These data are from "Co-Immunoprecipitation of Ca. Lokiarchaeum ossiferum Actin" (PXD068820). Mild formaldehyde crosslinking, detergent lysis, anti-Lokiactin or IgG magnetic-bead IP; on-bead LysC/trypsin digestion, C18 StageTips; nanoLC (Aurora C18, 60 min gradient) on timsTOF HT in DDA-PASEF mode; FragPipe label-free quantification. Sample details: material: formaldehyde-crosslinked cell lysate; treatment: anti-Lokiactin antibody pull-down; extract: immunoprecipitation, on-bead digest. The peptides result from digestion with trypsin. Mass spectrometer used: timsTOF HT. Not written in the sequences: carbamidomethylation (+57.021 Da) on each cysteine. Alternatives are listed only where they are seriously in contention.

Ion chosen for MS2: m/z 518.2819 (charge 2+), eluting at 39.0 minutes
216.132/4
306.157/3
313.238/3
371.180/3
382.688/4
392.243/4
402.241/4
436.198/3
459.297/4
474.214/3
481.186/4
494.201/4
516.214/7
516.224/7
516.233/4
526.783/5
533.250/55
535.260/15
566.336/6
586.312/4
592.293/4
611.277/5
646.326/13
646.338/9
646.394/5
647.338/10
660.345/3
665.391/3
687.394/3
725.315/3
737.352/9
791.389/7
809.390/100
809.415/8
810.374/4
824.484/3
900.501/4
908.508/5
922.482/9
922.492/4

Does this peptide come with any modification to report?
The answer is no.

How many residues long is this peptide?
8 residues long.

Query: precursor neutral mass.
Neutral mass: 1034.549 Da; formula: (m/z − 1.00728) × 2.

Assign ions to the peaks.
436.198 is y3 +CTR; 533.250 is y4 +P; 646.338 is y5 +I; 809.390 is y6 +Y; 922.482 is y7 +I; 516.224 is y4-NH3; 791.389 is y6-H2O

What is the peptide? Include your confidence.
* LIYIPCTR [99%]

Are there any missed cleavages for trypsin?
Zero missed sites.

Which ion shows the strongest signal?
For m/z 809.390, the assignment is y6: the last 6 residues (YIPCTR), charge 1+.